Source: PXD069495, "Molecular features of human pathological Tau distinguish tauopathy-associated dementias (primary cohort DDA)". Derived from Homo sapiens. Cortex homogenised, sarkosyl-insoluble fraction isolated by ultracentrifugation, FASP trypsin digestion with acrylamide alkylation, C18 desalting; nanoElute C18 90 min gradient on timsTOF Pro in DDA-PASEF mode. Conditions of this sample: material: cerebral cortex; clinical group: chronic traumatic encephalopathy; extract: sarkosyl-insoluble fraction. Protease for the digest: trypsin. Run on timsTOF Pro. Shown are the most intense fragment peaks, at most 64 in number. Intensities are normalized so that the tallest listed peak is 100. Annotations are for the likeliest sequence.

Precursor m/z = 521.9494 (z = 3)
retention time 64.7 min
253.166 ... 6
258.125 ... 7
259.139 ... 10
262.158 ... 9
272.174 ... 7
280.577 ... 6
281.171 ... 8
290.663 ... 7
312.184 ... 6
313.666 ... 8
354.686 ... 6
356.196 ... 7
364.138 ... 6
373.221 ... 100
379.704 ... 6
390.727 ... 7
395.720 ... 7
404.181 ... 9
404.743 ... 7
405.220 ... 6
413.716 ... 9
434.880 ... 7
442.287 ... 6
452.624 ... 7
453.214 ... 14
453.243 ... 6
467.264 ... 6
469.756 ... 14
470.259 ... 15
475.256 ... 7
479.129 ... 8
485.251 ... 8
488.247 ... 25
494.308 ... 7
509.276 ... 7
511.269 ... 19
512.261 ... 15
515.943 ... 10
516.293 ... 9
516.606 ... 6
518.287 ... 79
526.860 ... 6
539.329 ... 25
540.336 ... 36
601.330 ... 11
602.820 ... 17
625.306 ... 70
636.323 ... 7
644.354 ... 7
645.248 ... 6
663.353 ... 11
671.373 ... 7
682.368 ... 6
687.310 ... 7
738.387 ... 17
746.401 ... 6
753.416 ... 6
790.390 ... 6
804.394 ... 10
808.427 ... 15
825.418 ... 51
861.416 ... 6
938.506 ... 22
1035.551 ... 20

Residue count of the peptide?
It contains 13 residues.

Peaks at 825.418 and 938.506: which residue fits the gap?
The gap equals 113.088 and corresponds to leucine or isoleucine (L/I), which has a residue mass of 113.084.

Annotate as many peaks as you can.
* 259.139 = y2-NH3+
* 356.196 = y3-NH3+
* 373.221 = y3+
* 469.756 = y8++
* 470.259 = y8++ 13C
* 488.247 = y4+
* 509.276 = y9-H2O++
* 511.269 = b4-H2O+
* 515.943 = prec-H2O+++
* 518.287 = y9++
* 602.820 = y10-NH3++
* 625.306 = y5+
* 636.323 = b11-NH3++
* 738.387 = y6+
* 808.427 = b7-H2O+
* 825.418 = y7+
* 938.506 = y8+
* 1035.551 = y9+

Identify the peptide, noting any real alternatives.
QTLWPLSIHDPTR (99%)

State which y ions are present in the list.
y3, y4, y5, y6, y7, y8 and y9.

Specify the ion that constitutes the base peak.
m/z 373.221 is assigned as y3+, that is, the last 3 residues (PTR), charge 1+.

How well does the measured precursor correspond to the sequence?
The m/z calculates to 521.9475, so the error is +3.7 ppm.

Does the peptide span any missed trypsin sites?
No missed sites.